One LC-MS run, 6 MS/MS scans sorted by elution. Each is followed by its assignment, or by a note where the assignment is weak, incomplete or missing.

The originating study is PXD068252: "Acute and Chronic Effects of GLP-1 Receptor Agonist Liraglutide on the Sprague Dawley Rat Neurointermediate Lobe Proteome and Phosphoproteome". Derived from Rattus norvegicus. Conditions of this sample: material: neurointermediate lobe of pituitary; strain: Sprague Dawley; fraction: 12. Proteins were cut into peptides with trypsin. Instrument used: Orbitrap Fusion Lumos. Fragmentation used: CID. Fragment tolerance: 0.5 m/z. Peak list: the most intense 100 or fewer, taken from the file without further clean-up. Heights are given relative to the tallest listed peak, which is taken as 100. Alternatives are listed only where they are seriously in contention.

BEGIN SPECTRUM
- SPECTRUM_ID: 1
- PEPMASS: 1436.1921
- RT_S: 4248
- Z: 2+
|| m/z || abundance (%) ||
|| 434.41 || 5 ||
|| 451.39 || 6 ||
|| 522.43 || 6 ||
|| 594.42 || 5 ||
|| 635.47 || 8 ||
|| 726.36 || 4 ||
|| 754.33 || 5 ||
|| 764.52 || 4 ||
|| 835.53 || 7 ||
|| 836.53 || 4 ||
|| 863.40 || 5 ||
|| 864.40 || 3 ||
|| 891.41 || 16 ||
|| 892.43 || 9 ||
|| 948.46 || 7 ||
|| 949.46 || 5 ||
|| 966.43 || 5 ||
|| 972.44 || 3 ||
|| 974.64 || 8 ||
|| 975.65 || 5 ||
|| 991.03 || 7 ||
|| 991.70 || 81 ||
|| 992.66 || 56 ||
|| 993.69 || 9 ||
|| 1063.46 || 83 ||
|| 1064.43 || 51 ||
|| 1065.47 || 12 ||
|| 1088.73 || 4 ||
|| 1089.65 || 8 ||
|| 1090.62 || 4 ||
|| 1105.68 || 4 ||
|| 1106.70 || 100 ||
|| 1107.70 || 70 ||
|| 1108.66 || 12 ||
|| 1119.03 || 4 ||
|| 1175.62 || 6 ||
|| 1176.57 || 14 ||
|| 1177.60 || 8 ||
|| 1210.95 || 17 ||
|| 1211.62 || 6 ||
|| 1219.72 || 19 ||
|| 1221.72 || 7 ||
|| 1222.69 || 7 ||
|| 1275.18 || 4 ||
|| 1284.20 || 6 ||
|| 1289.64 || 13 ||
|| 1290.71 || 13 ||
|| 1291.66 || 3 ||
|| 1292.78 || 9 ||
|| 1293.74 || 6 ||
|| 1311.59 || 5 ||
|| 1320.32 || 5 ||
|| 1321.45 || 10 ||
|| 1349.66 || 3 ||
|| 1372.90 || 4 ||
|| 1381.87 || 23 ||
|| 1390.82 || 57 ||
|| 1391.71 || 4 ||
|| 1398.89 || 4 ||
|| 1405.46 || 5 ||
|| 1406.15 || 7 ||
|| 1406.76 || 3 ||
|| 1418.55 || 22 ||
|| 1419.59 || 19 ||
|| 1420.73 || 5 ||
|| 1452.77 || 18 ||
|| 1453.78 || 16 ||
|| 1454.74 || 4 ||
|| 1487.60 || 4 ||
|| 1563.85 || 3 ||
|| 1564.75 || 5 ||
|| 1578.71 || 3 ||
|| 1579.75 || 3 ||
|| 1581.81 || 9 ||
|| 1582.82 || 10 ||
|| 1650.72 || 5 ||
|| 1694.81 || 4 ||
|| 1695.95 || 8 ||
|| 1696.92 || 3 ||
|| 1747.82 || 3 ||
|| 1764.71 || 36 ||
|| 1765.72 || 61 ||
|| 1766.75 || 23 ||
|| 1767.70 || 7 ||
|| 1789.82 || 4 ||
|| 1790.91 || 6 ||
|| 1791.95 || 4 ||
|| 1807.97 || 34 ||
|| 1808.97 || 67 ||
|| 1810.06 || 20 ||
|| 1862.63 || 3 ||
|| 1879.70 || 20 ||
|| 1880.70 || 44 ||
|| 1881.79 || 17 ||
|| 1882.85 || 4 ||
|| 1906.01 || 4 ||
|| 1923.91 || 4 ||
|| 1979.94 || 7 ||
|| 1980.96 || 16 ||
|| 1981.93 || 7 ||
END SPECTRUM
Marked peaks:
| m/z | ion |
|---|---|
| 451.39 | y1 +K[+304.2071] |
| 522.43 | y2 +A |
| 635.47 | y3 +L |
| 764.52 | y4 +E |
| 835.53 | y5 +A |
| 991.70 | y6 +R |
| 1106.70 | y7 +D |
| 1221.72 | y8 +D |
| 1292.78 | y9 +A |
| 1452.77 | y10 +C[+57.0215] |
| 1581.81 | y11 +E |
| 1694.81 | y12 +L |
| 1807.97 | y13 +L |
| 1979.94 | y15 +GD |
| 594.42 | b2 +[+304.2071]-EC[+57.0215] |
| 754.33 | b3 +C[+57.0215] |
| 891.41 | b4 +H |
| 948.46 | b5 +G |
| 1063.46 | b6 +D |
| 1176.57 | b7 +L |
| 1289.64 | b8 +L |
| 1418.55 | b9 +E |
| 1578.71 | b10 +C[+57.0215] |
| 1764.71 | b12 +AD |
| 1879.70 | b13 +D |
| 974.64 | y6-NH3 |
| 1088.73 | y7-H2O |
| 1089.65 | y7-NH3 |
| 1563.85 | y11-H2O |
| 1564.75 | y11-NH3 |
| 1790.91 | y13-NH3 |
| 1906.01 | y14-NH3 |
| 726.36 | a3 |
| 863.40 | a4 |
| 836.53 | y5 13C |
| 892.43 | b4 13C |
| 949.46 | b5 13C |
| 975.65 | y6-NH3 13C |
| 992.66 | y6 13C |
| 1064.43 | b6 13C |
| 1090.62 | y7-NH3 13C |
| 1107.70 | y7 13C |
| 1177.60 | b7 13C |
| 1222.69 | y8 13C |
| 1290.71 | b8 13C |
| 1293.74 | y9 13C |
| 1419.59 | b9 13C |
| 1453.78 | y10 13C |
| 1579.75 | b10 13C |
| 1582.82 | y11 13C |
| 1791.95 | y13-NH3 13C |
Proposed sequence: [+304.2071]-EC[+57.0215]C[+57.0215]HGDLLEC[+57.0215]ADDRAELAK[+304.2071] isolated at M+1 (very strong)
Explained intensity: 60%
Species: Rattus norvegicus

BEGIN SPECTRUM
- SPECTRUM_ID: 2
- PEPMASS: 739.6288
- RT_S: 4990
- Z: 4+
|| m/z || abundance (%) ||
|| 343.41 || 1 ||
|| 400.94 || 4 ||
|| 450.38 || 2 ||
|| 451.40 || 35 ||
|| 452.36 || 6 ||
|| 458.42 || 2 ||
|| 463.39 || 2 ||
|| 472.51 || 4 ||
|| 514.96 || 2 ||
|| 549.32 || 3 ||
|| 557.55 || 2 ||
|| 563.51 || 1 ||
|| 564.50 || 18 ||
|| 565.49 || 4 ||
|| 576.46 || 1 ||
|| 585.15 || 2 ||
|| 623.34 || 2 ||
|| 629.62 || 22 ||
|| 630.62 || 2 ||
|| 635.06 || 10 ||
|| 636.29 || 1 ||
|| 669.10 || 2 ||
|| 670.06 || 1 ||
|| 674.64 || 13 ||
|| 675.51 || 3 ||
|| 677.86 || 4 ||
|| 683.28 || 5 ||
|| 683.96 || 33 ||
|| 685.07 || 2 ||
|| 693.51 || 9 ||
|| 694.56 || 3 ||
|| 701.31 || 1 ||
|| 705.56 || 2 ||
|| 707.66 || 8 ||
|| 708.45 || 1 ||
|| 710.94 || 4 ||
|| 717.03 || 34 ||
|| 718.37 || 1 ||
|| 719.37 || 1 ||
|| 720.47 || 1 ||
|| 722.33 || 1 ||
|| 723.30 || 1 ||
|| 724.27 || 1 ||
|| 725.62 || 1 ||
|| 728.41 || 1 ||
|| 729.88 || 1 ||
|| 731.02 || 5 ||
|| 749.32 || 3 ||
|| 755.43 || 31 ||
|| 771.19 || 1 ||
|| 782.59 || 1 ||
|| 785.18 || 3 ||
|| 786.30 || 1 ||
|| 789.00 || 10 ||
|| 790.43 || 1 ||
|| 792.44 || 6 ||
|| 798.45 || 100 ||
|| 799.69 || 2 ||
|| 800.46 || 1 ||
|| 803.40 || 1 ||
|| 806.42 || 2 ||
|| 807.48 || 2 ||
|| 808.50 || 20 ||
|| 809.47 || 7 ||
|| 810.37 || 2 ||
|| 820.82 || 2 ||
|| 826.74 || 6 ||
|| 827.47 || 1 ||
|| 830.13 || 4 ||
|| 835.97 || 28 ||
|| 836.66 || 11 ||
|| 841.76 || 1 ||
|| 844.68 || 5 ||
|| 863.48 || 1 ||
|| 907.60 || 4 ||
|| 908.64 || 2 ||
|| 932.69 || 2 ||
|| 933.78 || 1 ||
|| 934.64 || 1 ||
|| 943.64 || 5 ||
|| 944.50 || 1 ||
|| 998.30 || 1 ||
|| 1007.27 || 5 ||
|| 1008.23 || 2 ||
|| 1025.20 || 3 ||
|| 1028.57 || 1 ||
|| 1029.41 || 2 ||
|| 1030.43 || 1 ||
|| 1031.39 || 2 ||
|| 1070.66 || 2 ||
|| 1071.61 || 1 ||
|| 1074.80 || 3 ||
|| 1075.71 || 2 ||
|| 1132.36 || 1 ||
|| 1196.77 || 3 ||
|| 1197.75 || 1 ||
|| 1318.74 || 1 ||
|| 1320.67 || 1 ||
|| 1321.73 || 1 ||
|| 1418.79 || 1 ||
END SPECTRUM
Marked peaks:
| m/z | ion |
|---|---|
| 451.40 | y1 +K[+304.2071] |
| 564.50 | y2 +I |
| 693.51 | y3 +E |
| 808.50 | y4 +D |
| 907.60 | y5 +V |
| 844.68 | y11²⁺ |
| 1007.27 | y14²⁺ +PID |
| 549.32 | b2 +[+304.2071]-EN[+0.9840] |
| 806.42 | b5 +GVT |
| 472.51 | b6²⁺ +H |
| 635.06 | b9²⁺ +PID |
| 785.18 | b11²⁺ +YH |
| 629.62 | b14³⁺ +TTD |
| 1025.20 | b15²⁺ +Y |
| 683.96 | b15³⁺ |
| 1074.80 | b16²⁺ +V |
| 755.43 | b17³⁺ +D |
| 1196.77 | b18²⁺ +E |
| 798.45 | b18³⁺ |
| 452.36 | y1 13C |
| 565.49 | y2 13C |
| 809.47 | y4 13C |
| 908.64 | y5 13C |
Proposed sequence: [+304.2071]-EN[+0.9840]GVTHPIDYHTTDYVDEIK[+304.2071] (strong)
Explained intensity: 58%
Species: Rattus norvegicus

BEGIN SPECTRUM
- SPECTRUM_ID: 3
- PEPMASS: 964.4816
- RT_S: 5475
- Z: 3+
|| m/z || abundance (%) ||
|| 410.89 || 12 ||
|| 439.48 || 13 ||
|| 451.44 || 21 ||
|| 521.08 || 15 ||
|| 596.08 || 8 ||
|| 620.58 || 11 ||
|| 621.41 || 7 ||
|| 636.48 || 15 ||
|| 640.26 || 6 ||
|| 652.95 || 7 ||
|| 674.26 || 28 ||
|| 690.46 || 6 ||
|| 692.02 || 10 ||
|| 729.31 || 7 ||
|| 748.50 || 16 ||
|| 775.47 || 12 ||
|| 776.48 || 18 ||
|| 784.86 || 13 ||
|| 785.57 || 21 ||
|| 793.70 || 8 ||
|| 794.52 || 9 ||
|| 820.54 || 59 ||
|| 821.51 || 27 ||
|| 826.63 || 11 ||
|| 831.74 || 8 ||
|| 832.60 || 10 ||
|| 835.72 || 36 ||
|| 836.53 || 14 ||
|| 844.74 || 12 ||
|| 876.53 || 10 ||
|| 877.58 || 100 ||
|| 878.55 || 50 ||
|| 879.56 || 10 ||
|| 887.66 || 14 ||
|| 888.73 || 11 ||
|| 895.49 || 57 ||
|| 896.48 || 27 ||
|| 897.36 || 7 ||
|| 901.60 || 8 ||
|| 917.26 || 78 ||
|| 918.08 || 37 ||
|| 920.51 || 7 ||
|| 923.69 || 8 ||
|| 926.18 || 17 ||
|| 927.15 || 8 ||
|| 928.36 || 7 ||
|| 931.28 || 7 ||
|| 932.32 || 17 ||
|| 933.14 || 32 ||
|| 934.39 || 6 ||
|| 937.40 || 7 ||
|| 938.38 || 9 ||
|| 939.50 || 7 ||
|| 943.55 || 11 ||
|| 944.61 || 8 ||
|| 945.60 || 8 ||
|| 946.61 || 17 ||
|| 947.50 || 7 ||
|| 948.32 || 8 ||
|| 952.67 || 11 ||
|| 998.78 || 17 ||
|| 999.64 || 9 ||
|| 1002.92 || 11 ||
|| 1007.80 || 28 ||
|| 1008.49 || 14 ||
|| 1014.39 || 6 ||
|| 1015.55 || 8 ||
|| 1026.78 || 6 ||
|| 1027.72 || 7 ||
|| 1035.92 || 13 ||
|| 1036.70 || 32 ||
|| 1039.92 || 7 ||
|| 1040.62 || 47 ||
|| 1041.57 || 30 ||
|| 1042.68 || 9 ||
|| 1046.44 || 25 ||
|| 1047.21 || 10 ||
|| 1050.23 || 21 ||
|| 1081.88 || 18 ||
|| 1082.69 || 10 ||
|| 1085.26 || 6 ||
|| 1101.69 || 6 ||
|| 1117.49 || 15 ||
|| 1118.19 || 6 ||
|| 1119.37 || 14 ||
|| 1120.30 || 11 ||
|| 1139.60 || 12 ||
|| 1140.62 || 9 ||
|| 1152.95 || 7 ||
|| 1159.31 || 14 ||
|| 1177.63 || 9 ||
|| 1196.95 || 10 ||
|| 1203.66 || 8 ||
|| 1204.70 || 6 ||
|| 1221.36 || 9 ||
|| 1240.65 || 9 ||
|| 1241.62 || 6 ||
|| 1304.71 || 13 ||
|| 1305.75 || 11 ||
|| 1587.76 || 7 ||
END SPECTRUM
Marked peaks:
| m/z | ion |
|---|---|
| 451.44 | y1 +K[+304.2071] |
| 636.48 | y3 +GQ |
| 820.54 | y5 +PS |
| 410.89 | y5²⁺ |
| 877.58 | y6 +G |
| 439.48 | y6²⁺ |
| 1040.62 | y7 +Y |
| 521.08 | y7²⁺ |
| 1203.66 | y8 +Y |
| 1304.71 | y9 +T |
| 652.95 | y9²⁺ |
| 876.53 | y13²⁺ |
| 748.50 | b4 |
| 895.49 | b5 +M[+15.9949] |
| 1139.60 | b7 +PF |
| 1240.65 | b8 +T |
| 844.74 | b12²⁺ |
| 926.18 | b13²⁺ +Y |
| 1007.80 | b14²⁺ +Y |
| 835.72 | b12-H2O²⁺ |
| 917.26 | b13-H2O²⁺ |
| 998.78 | y15²⁺ or b14-H2O²⁺ |
| 821.51 | y5 13C |
| 878.55 | y6 13C |
| 896.48 | b5 13C |
| 1041.57 | y7 13C |
| 1140.62 | b7 13C |
| 1204.70 | y8 13C |
| 1241.62 | b8 13C |
| 1305.75 | y9 13C |
Proposed sequence: [+304.2071]-SDIQM[+15.9949]PFTC[+57.0215]SVTYYGPSGQK[+304.2071] isolated at M+1 (very strong)
Explained intensity: 49%
Species: Rattus norvegicus

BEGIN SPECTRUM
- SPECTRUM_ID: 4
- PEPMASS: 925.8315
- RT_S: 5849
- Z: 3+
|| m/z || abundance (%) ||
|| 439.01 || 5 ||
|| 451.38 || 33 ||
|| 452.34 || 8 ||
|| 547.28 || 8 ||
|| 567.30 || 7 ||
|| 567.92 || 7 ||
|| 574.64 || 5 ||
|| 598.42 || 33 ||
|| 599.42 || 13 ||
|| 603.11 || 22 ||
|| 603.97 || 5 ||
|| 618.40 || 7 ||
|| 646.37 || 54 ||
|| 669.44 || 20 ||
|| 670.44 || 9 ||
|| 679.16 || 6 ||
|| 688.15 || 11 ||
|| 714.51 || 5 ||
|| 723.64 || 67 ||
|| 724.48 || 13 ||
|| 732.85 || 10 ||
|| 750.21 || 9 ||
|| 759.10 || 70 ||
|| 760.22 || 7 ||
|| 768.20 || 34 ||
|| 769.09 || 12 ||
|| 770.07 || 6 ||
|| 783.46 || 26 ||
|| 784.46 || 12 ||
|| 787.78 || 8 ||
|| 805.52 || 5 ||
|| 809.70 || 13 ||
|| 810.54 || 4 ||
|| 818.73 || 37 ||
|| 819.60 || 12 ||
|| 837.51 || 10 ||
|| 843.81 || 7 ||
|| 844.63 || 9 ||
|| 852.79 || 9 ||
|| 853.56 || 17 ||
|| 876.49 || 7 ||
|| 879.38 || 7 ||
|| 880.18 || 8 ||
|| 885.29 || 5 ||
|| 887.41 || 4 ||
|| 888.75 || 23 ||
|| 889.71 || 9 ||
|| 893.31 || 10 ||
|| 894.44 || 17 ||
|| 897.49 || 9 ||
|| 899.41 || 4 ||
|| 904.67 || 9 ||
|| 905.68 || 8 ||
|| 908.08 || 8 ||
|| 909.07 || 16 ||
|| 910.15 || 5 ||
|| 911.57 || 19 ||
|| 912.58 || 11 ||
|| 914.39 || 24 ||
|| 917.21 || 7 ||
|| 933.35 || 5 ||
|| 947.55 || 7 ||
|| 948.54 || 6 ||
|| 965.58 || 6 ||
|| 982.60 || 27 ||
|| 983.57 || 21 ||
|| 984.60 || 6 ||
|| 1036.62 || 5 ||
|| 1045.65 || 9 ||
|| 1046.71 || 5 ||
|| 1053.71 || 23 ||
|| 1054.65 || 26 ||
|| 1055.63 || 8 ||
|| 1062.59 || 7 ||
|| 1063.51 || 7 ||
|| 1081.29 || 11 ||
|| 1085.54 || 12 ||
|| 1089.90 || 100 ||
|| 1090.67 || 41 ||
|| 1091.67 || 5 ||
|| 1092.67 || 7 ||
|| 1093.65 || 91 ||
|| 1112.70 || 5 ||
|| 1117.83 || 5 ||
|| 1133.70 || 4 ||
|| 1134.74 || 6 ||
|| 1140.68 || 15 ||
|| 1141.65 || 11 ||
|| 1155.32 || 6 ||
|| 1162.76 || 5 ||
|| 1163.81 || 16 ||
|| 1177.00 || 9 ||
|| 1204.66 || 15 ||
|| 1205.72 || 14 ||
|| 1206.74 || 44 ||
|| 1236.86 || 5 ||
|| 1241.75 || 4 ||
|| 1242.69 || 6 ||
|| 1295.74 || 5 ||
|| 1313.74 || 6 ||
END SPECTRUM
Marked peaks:
| m/z | ion |
|---|---|
| 451.38 | y1 +K[+304.2071] |
| 598.42 | y2 +F |
| 669.44 | y3 +A |
| 783.46 | y4 +N |
| 911.57 | y5 +Q |
| 982.60 | y6 +A |
| 1053.71 | y7 +A |
| 1140.68 | y8 +S |
| 1241.75 | y9 +T |
| 805.52 | b5 |
| 876.49 | b6 +A |
| 947.55 | b7 +A |
| 1062.59 | b8 +N[+0.9840] |
| 1133.70 | b9 +A |
| 1204.66 | b10 +A |
| 646.37 | b11²⁺ +S |
| 768.20 | b14²⁺ +TAA |
| 818.73 | b15²⁺ +T |
| 897.49 | b17²⁺ +SA |
| 1089.90 | b21²⁺ |
| 965.58 | y6-NH3 |
| 1036.62 | y7-NH3 |
| 1295.74 | y10-NH3 |
| 723.64 | b13-H2O²⁺ |
| 759.10 | b14-H2O²⁺ |
| 809.70 | b15-H2O²⁺ |
| 452.34 | y1 13C |
| 599.42 | y2 13C |
| 670.44 | y3 13C |
| 784.46 | y4 13C |
| 912.58 | y5 13C |
| 983.57 | y6 13C |
| 1141.65 | y8 13C |
| 1205.72 | b10 13C |
Proposed sequence: [+304.2071]-TVQTAAAN[+0.9840]AASTAATSAAQNAFK[+304.2071] (strong)
Explained intensity: 50%
Species: Rattus norvegicus

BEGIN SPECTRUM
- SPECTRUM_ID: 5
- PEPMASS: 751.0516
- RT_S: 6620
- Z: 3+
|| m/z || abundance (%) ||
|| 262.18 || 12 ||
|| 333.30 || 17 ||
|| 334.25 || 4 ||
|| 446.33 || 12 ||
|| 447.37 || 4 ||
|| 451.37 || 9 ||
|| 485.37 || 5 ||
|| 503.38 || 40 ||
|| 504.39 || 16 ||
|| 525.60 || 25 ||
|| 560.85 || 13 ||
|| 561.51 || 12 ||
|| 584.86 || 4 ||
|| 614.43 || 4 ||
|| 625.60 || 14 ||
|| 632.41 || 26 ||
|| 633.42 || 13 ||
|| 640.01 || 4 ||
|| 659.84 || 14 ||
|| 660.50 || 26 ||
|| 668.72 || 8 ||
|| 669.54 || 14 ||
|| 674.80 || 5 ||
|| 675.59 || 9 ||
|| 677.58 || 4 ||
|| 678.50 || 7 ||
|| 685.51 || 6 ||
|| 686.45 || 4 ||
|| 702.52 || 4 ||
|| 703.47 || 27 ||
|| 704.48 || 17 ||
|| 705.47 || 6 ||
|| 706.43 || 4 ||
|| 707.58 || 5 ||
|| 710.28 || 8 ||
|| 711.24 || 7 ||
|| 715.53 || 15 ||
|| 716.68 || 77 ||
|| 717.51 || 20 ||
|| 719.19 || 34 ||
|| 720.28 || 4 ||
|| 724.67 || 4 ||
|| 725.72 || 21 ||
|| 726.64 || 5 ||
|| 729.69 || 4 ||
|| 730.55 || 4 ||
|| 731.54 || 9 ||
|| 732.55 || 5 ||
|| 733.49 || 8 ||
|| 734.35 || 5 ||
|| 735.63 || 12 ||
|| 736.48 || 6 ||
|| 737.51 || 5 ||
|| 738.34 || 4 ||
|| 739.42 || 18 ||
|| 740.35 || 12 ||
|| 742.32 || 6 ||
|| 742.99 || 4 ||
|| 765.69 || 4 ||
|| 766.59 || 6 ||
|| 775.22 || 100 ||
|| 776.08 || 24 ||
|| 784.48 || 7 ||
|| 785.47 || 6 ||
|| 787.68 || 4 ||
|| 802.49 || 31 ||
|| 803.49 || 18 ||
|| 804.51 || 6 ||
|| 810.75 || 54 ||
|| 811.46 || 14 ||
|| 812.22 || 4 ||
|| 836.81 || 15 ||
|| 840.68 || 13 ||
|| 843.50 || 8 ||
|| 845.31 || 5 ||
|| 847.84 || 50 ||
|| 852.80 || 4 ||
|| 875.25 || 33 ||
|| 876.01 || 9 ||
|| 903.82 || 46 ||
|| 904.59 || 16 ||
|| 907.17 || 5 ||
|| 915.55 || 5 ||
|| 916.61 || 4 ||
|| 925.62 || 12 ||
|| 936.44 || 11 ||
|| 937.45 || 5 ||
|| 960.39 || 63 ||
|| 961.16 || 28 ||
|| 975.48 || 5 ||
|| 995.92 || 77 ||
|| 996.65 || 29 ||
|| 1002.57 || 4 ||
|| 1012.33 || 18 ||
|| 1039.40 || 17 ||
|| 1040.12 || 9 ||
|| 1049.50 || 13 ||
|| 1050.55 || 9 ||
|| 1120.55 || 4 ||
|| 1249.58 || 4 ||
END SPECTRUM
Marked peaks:
| m/z | ion |
|---|---|
| 262.18 | y2 +SR |
| 333.30 | y3 +A |
| 446.33 | y4 +L |
| 503.38 | y5 +G |
| 632.41 | y6 +E |
| 703.47 | y7 +A |
| 802.49 | y8 +V |
| 915.55 | y9 +L |
| 1002.57 | y10 +S |
| 715.53 | y14²⁺ |
| 936.44 | b6 |
| 1049.50 | b7 +I |
| 1120.55 | b8 +A |
| 1249.58 | b9 +E |
| 625.60 | b9²⁺ |
| 725.72 | b11²⁺ +SL |
| 775.22 | b12²⁺ +V |
| 810.75 | b13²⁺ +A |
| 875.25 | b14²⁺ +E |
| 903.82 | b15²⁺ +G |
| 960.39 | b16²⁺ +L |
| 995.92 | b17²⁺ +A |
| 1039.40 | b18²⁺ +S |
| 485.37 | y5-H2O |
| 614.43 | y6-H2O |
| 685.51 | y7-H2O |
| 784.48 | y8-H2O |
| 659.84 | b10-H2O²⁺ |
| 716.68 | b11-H2O²⁺ |
| 447.37 | y4 13C |
| 504.39 | y5 13C |
| 633.42 | y6 13C |
| 803.49 | y8 13C |
| 937.45 | b6 13C |
| 1050.55 | b7 13C |
Proposed sequence: [+304.2071]-DTN[+0.9840]GENIAESLVAEGLASR (moderate) or [+304.2071]-DTNGEN[+0.9840]IAESLVAEGLASR (very weak)
Species: Rattus norvegicus

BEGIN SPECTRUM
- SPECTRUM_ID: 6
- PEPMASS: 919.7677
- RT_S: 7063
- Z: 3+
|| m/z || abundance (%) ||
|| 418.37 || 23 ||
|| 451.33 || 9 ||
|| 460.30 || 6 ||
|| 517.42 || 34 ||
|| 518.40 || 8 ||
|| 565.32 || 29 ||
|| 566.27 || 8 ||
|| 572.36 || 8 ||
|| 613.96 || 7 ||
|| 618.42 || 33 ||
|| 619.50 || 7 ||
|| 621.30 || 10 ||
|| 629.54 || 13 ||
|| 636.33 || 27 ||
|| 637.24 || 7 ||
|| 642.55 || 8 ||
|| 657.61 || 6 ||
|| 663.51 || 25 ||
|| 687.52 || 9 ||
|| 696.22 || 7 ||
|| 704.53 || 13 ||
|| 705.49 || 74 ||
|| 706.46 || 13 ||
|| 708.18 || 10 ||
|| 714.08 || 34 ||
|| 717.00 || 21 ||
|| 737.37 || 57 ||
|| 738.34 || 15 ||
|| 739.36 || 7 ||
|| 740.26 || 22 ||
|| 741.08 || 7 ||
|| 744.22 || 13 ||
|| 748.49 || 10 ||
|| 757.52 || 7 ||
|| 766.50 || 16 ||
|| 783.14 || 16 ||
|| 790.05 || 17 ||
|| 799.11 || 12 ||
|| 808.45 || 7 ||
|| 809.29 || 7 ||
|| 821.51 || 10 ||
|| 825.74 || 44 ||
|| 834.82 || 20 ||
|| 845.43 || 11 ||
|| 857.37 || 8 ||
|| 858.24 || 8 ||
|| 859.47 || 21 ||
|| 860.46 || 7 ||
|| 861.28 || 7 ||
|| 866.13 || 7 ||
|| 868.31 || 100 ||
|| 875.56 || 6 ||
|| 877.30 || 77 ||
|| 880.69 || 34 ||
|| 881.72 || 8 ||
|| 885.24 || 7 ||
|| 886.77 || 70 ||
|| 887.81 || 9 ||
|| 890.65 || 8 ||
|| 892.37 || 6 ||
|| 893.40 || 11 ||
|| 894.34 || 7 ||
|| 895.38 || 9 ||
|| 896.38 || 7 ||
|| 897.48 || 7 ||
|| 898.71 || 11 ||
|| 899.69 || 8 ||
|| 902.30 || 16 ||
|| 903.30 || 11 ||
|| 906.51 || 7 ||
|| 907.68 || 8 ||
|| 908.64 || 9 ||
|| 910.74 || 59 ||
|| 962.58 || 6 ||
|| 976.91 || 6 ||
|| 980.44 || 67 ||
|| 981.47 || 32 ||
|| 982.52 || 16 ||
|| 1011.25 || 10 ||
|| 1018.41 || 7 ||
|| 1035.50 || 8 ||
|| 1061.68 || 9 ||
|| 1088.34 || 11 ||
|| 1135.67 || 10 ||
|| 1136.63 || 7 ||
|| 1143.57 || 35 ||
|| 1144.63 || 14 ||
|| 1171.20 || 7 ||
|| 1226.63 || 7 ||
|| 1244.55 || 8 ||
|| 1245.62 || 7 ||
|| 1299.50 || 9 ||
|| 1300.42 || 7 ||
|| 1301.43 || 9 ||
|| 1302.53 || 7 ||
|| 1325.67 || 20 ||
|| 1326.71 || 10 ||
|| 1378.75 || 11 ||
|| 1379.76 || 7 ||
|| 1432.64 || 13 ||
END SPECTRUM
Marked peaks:
| m/z | ion |
|---|---|
| 451.33 | y3 +M[+15.9949]ER |
| 565.32 | y4 +N |
| 636.33 | y5 +A |
| 737.37 | y6 +T |
| 980.44 | y8 +GW |
| 1143.57 | y9 +Y |
| 572.36 | y9²⁺ |
| 1244.55 | y10 +T |
| 1432.64 | y12 +TS |
| 717.00 | y12²⁺ |
| 766.50 | y13²⁺ +V |
| 418.37 | b1 +[+304.2071]-L |
| 517.42 | b2 +V |
| 618.42 | b3 +T |
| 705.49 | b4 +S |
| 1226.63 | b8 |
| 1325.67 | b9 +V |
| 714.08 | b10²⁺ +T |
| 1011.25 | b15²⁺ |
| 906.51 | y7-NH3 |
| 687.52 | b4-H2O |
| 748.49 | b11-H2O²⁺ |
| 799.11 | b12-H2O²⁺ |
| 880.69 | b13-H2O²⁺ |
| 1061.68 | b16²⁺ or y18-H2O²⁺ |
| 518.40 | b2 13C |
| 566.27 | y4 13C |
| 619.50 | b3 13C |
| 637.24 | y5 13C |
| 706.46 | b4 13C |
| 738.34 | y6 13C |
| 981.47 | y8 13C |
| 1144.63 | y9 13C |
| 1245.62 | y10 13C |
| 1326.71 | b9 13C |
Proposed sequence: [+304.2071]-LVTSPC[+47.9847]C[+57.0215]IVTSTYGWTANM[+15.9949]ER (strong)
Explained intensity: 44%